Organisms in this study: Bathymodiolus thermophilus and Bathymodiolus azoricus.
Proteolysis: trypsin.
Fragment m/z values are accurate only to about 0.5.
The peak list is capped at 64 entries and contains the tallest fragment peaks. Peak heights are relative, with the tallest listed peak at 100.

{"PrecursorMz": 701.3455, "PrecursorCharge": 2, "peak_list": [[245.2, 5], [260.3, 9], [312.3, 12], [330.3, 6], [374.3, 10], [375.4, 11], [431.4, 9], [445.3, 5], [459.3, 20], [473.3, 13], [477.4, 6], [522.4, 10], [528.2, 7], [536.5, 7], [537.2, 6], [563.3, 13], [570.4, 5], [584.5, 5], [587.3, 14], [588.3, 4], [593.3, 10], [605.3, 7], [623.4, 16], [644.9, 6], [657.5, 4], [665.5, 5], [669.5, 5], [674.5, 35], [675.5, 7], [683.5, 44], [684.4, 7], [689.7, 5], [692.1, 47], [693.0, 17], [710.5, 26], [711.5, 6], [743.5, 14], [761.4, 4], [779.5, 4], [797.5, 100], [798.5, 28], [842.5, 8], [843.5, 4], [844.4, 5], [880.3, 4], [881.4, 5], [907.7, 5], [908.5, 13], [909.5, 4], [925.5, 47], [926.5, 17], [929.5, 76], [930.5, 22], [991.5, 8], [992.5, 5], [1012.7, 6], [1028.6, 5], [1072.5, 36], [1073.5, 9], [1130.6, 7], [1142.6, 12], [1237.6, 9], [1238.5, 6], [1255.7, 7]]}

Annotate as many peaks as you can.
y2 +IK: 260.3
y3 +D: 375.4
y4 +F: 522.4
y5 +T: 623.4
y6 +S: 710.5
y7 +S: 797.5
y8 +Q: 925.5
y9 +F: 1072.5
y10 2+ +L: 593.3
b3 +ESL: 330.3
b4 +F: 477.4
b10: 1142.6
y8-NH3: 908.5
b3-H2O: 312.3
b4-H2O: 459.3
b5-H2O: 587.3
b7-H2O: 761.4
b11-H2O: 1237.6
precursor-H2O 2+: 692.1
y6 isotope: 711.5
y7 isotope: 798.5
y8-NH3 isotope: 909.5
y8 isotope: 926.5
y9 isotope: 1073.5
b11-H2O isotope: 1238.5

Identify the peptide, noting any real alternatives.
ESLFQSSTFDIK (confidence 99%)

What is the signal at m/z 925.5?
m/z 925.5 represents y8, namely the last 8 residues (QSSTFDIK), charge 1+.

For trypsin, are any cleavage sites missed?
There are none.

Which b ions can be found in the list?
b3, b4 and b10.